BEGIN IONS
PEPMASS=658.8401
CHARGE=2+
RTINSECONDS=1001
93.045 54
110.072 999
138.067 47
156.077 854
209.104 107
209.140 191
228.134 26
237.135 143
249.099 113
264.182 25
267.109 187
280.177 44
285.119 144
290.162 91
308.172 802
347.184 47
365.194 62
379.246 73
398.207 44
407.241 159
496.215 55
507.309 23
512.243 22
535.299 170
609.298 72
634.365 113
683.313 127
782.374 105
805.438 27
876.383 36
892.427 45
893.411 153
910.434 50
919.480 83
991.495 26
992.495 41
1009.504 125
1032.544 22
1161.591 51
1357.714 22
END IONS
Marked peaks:
ion	m/z
Imm-H	110.072
y1	156.077
b3	308.172
int. HV-CO	209.140
y2-H2O	267.109
b5	535.299
b4	407.241
y8-NH3	893.411
y2	285.119
int. HV	237.135
y6	683.313
y9	1009.504
b6	634.365
int. AH	209.104
y7	782.374
b3-H2O	290.162
b9	919.480
a4	379.246
y11++	609.298
int. HVQ	365.194
b11	1161.591
y8	910.434
y1-H2O	138.067
y8-H2O	892.427
y3	398.207
a3	280.177
y9-NH3	992.495
b8	805.438
int. VQ	228.134
y9-H2O	991.495
y4	512.243
b10	1032.544
Plausible peptides:
  VAHVQVGNNLEH | confident
Modified residues: none | Theoretical neutral mass: 1315.6633 Da | Mass error: +1.8 ppm | Backbone bonds with an ion: 9 of 11 | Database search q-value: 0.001 | Protein's organism: Bacillus subtilis | Neutral mass: 1315.666 Da | Specificity: one end was not made by the enzyme | Stretches of unproven order: A2-H3, G7-N8

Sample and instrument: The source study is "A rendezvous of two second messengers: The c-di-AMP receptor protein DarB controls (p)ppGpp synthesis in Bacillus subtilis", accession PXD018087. Species: Bacillus subtilis subsp. subtilis str. 168. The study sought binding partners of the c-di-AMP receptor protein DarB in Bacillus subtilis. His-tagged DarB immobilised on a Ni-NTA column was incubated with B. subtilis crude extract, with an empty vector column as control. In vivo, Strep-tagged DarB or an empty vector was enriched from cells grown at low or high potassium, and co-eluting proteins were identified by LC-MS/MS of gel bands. Sample details: strain: 168; material: affinity pull-down eluate; extract: SDS-PAGE gel band, in-gel trypsin digest. The enzyme used for digestion was trypsin. Peptides were fragmented with HCD.